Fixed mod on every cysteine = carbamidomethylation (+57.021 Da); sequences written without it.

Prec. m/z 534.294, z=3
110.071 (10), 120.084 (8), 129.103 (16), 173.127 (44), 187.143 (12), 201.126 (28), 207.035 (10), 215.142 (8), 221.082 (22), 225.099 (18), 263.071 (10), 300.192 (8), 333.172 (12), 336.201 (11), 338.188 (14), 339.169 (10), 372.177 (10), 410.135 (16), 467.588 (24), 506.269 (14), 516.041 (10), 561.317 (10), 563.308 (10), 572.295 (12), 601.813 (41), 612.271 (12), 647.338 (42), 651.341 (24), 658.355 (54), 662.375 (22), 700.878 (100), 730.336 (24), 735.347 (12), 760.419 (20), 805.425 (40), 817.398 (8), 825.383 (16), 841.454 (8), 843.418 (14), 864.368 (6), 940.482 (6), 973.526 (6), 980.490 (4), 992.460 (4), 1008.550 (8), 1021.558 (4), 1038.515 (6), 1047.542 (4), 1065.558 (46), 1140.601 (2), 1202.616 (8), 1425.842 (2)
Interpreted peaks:
m/z 333.17: y3 +GEK
m/z 647.34: y6 +GEK
m/z 760.42: y7 +L
m/z 1008.55: y9 +FT
m/z 1065.56: y10 +G
m/z 1202.62: y11 +H
m/z 601.81: y11^2+
m/z 651.34: y12^2+ +V
m/z 700.88: y13^2+ +V
m/z 467.59: y13^3+
m/z 201.13: b2 +TV
m/z 300.19: b3 +V
m/z 841.45: b8
m/z 1140.60: b11 +LGE
m/z 129.10: y1-18
m/z 572.30: y5-18
m/z 1047.54: y10-18
m/z 173.13: a2
m/z 336.20: internal-VVH
m/z 110.07: immonium H
m/z 120.08: immonium F
Assignment: TVVVHGFTLGEKGEK
Estimated probability: 0.99
PTMs: none; Calculated mass: 1599.8621 Da; Matched intensity: 53%; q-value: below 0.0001; Organism: Sus scrofa

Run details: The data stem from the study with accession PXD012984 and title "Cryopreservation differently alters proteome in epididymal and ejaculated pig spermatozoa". The biological source of the sample is Sus scrofa domesticus. The sample: material: spermatozoa. The enzyme used for digestion was trypsin. The mass spectrometer was TripleTOF 5600.